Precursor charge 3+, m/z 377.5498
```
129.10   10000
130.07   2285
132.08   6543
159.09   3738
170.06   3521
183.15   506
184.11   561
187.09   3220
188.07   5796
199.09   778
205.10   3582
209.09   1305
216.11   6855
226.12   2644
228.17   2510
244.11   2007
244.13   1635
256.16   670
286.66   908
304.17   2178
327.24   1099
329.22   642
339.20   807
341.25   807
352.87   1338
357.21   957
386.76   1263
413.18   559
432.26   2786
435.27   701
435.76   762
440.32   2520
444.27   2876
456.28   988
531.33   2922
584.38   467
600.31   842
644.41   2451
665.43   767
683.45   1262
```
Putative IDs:
* GWDKLVKVW - almost certain, 99%
PTMs: none; Theoretical neutral mass: 1129.6284 Da; Precursor error: -0.7 ppm; Explained intensity: 48%; Cleavages seen: 7 of 8; From protein: Small ribosomal subunit protein RACK1 (RACK1, P63244); Precursor neutral mass: 1129.628 Da
What each peak is: 205.10 y1+; 304.17 y2+; 432.26 y3+; 531.33 y4+; 644.41 y5+; 386.76 y6++; 444.27 y7++; 244.11 b2+; 600.31 b5+; 187.09 y1-H2O+; 435.27 y7-H2O++; 435.76 y7-NH3++; 216.11 a2+; 327.24 internal VKV; 341.25 internal KLV; 357.21 internal DKL; 440.32 internal LVKV; 456.28 internal DKLV; 159.09 imm W

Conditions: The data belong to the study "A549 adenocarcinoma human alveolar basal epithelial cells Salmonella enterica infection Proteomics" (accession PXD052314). The study covers Escherichia coli and Homo sapiens. Experimental condition: strain: A549; material: cells. The analysis was done without digesting the sample with a protease. Spectra were acquired by HCD fragmentation; the instrument was Orbitrap Exploris 480.